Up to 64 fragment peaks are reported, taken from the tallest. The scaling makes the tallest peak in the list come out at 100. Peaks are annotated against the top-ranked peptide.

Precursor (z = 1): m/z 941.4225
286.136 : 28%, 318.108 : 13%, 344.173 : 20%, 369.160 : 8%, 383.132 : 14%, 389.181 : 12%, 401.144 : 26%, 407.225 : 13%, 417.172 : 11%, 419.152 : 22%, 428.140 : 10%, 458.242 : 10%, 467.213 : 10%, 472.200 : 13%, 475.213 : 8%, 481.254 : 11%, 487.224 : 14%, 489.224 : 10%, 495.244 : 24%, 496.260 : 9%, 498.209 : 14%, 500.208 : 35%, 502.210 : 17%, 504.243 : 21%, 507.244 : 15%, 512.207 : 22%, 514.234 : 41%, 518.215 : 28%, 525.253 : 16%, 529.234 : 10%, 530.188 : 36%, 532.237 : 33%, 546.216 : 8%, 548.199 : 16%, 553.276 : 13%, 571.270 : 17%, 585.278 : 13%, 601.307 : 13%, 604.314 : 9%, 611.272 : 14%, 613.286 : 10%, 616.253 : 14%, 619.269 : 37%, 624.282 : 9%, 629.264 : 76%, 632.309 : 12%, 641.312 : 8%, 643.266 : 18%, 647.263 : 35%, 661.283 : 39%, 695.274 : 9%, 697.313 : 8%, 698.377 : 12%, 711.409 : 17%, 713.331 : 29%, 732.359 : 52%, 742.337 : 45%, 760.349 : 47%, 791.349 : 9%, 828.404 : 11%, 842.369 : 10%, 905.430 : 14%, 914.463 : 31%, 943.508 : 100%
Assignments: 525.253 is y4+, 713.331 is y6+ +GM, 842.369 is y7+ +E, 286.136 is b3+ +VEG, 417.172 is b4+ +M, 518.215 is b5+ +T, 647.263 is b6+ +E, 760.349 is b7+ +L, 507.244 is y4-H2O+, 695.274 is y6-H2O+, 500.208 is b5-H2O+, 629.264 is b6-H2O+, 742.337 is b7-H2O+, 389.181 is a4+, 619.269 is a6+, 732.359 is a7+, 318.108 is int(EGM), 344.173 is int(TEL), 419.152 is int(EGMT), 475.213 is int(MTEL)
First choice: VEGMTELY (99%)
Formula: C41H64N8O15S
Theoretical neutral mass: 940.4212 Da
Precursor mass error: -6.3 ppm
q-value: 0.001
Species: Homo sapiens
Measured neutral mass: 940.415 Da
Residues whose order the peaks leave open: none

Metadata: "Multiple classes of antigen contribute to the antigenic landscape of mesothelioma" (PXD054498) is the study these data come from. Sample origin: Homo sapiens. Recorded for this sample: material: pleural effusion cells; clinical group: epithelioid malignant pleural mesothelioma; extract: HLA class I peptides (W6/32 immunoprecipitation). No protease was used to prepare these peptides. Analysis was carried out on Bruker Daltonics timsTOF series.